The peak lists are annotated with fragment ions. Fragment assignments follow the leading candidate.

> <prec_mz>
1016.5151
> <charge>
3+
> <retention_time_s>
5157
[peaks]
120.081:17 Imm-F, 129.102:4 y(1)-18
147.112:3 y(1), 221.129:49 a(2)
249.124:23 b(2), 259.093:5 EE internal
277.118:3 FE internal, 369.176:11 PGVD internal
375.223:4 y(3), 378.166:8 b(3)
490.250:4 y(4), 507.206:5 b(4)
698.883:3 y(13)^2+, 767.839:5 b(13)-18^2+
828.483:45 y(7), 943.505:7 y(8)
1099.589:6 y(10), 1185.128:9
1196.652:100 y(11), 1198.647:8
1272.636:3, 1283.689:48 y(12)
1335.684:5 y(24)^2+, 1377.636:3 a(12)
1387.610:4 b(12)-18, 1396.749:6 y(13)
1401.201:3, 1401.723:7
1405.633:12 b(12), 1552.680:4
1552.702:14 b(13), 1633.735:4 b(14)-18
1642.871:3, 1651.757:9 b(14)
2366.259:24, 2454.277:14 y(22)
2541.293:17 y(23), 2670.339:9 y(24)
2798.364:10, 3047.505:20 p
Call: TFEESSPETHIFFVLSPGVDPLKDVEK (near certain)
Theoretical neutral mass: 3046.5175 Da
Share of listed intensity explained: 87%
Bond coverage: 15 of 26
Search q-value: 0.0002
Species: Drosophila melanogaster
Neutral mass: 3046.523 Da
Order taken from the database: T1-F2, S6-F12, G18-V19, P21-K23, V25-E26

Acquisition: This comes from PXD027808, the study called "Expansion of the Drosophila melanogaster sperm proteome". This one is from Drosophila melanogaster. Experimental condition: strain: w1118; material: sperm from seminal vesicles; time: 7 days old; medium: cornmeal medium. Enzyme: trypsin. These spectra were measured on Q Exactive.